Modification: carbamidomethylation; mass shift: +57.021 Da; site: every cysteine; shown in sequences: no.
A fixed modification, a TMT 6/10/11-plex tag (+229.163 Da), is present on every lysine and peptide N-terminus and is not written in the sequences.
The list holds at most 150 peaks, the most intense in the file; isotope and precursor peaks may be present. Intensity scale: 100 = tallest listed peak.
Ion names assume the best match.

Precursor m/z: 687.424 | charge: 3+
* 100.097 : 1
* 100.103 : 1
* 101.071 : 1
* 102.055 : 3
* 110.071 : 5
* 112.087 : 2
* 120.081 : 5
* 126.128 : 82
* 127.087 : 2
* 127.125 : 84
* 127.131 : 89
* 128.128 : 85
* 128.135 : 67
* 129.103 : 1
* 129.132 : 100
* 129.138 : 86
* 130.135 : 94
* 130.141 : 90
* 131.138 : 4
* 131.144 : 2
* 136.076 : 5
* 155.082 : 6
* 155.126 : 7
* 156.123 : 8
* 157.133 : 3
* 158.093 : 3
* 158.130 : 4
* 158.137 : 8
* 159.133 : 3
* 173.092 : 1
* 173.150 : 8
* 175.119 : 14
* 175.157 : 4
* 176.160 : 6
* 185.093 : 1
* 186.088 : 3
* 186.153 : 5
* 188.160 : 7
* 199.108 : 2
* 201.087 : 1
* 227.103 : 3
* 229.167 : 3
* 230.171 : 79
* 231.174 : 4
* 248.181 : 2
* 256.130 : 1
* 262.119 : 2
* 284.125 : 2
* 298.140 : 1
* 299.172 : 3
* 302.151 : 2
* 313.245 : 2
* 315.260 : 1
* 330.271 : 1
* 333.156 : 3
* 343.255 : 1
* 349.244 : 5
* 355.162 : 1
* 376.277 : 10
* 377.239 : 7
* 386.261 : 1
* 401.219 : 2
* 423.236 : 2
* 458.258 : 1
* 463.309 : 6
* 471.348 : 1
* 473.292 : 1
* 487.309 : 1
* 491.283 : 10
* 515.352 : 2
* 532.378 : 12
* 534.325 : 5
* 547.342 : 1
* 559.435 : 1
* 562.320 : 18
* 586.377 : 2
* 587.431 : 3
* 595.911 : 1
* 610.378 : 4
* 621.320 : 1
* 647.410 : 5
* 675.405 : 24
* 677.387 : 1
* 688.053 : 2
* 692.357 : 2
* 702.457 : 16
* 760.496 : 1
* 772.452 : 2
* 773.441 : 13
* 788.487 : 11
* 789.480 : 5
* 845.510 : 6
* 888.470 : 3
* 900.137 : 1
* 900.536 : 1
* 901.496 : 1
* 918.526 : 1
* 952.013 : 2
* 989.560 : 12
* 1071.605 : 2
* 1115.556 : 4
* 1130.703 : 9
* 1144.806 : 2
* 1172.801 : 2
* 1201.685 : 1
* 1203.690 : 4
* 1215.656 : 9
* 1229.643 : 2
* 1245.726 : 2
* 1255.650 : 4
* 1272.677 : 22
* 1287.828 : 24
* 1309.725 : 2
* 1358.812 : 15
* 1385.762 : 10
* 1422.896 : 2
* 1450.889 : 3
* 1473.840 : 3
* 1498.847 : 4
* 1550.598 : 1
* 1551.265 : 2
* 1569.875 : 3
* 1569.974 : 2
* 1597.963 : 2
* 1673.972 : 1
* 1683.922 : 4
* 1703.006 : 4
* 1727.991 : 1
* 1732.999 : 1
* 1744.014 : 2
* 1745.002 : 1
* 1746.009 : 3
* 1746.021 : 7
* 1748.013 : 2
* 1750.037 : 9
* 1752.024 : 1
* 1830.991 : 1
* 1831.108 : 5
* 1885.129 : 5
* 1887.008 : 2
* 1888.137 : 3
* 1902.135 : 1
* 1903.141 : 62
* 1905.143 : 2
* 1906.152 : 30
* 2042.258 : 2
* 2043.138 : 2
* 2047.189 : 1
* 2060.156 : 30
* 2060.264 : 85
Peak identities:
120.081 F immonium
126.128 reporter ion
127.125 reporter ion
127.131 reporter ion
128.128 reporter ion
128.135 reporter ion
129.132 reporter ion
129.138 reporter ion
130.135 reporter ion
130.141 reporter ion
131.138 reporter ion
131.144 reporter ion
136.076 Y immonium
230.171 whole tag
231.174 whole tag 13C
376.277 y_1
463.309 y_2
559.435 a_1
587.431 b_1
610.378 y_3
702.457 b_2
773.441 y_4
888.470 y_5
1144.806 a_4
1172.801 b_4
1245.726 y_6
1287.828 b_5
1358.812 y_7
1422.896 a_6
1450.889 b_6
1473.840 y_8
1569.974 a_7
1597.963 b_7
2060.264 p
Assignment: KDLKDYFSK (strong)
Modified residues: only the fixed ones; Chemical formula: C85[13C]16H162N16[15N]4O24; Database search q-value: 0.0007; Protein match: Heterogeneous nuclear ribonucleoprotein D0 (HNRNPD, Q14103); Observed mass: 2059.250 Da; Order not fixed by the main ion series: none

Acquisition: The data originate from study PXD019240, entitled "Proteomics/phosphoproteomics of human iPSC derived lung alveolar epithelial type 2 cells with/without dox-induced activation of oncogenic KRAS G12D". organism=Homo sapiens. Conditions of this sample: strain: iPSC line with NKX2-1 GFP and SFTPC tdTomato reporters; material: iPSC-derived alveolar epithelial type 2 cells; genotype: doxycycline-inducible KRAS G12D in AAVS1; extract: whole proteome; tmt mix: doxycycline vs vehicle. Enzyme: trypsin. The data come from Q Exactive HF-X. Charge deconvolution was applied to those fragments whose charge was readable.